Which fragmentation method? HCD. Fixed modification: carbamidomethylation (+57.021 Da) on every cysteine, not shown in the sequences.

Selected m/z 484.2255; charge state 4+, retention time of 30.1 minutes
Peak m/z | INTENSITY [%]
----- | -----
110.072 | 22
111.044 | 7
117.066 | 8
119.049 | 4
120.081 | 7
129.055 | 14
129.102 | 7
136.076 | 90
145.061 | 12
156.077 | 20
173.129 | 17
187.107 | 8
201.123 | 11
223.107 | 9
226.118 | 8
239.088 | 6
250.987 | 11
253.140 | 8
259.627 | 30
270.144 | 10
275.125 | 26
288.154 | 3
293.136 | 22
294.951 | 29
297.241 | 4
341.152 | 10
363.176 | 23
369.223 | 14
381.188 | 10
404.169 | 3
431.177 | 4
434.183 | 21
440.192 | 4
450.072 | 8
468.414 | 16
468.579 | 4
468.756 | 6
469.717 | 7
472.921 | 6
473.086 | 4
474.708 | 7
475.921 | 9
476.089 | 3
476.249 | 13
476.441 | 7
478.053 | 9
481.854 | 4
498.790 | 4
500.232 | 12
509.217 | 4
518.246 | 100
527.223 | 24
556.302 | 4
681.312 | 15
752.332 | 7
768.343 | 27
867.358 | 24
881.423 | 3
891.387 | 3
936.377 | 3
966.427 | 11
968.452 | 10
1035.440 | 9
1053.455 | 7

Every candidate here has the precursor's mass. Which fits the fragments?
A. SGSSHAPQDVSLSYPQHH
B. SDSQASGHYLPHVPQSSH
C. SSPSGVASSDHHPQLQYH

Choice A, SGSSHAPQDVSLSYPQHH. Per candidate, the matched b and y ions number 15 for A, 1 for B and 1 for C.

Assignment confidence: very high
Ions assigned:
518.246 y4
136.076 imm(Y)
259.627 y4++
768.343 y6
275.125 y2-H2O
527.223 b6
867.358 b9
363.176 PQH internal
110.072 imm(H)
293.136 y2
434.183 b9++
156.077 y1
173.129 SL-CO internal
681.312 y5
145.061 b2
966.427 b10
201.123 SL internal
968.452 y8
270.144 SLS-H2O internal
1035.440 b11-H2O
226.118 PQ internal
187.107 VS internal
117.066 a2
474.708 b10-H2O++
1053.455 b11
752.332 b8
404.169 y3-NH3
881.423 y7
288.154 SLS internal